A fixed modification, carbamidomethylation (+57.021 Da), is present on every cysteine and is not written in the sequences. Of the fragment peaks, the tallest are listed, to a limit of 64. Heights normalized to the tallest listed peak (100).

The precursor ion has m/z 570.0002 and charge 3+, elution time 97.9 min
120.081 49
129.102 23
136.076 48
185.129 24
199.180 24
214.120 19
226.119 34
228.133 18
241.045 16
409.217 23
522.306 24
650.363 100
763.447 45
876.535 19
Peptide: LATFVTQALIQLYAR (confidence 0.90)
PTMs: none
Elemental formula: C80H130N20O21
Monoisotopic mass: 1706.9719 Da
Error: +4.0 ppm
Share of listed intensity explained: 71%
Backbone bonds with an ion: 6 of 14
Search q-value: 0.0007
Protein: Exportin-7 (XPO7, Q9UIA9)
Position in protein: 100-114
Taxon: Homo sapiens
Measured neutral mass: 1706.979 Da
Stretches of unproven order: L1-A2, T3-A8, Y13-R15
Matched peaks: y3 (409.217), y4 (522.306), y5 (650.363), y6 (763.447), y7 (876.535), b2 (185.129), immonium F (120.081), immonium Y (136.076)

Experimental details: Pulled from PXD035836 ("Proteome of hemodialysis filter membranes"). The sample was sourced from Homo sapiens. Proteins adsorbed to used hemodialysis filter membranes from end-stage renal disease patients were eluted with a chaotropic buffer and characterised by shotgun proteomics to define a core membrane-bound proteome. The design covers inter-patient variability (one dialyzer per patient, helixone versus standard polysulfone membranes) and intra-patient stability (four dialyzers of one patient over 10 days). The sample: material: hemodialysis membrane eluate; clinical group: end stage renal disease; treatment: hemodialysis; extract: chaotropic buffer elution; time: day 5; method: Orbitrap Exploris 480 with FAIMS. enzyme=trypsin. For these spectra the fragmentation method was HCD.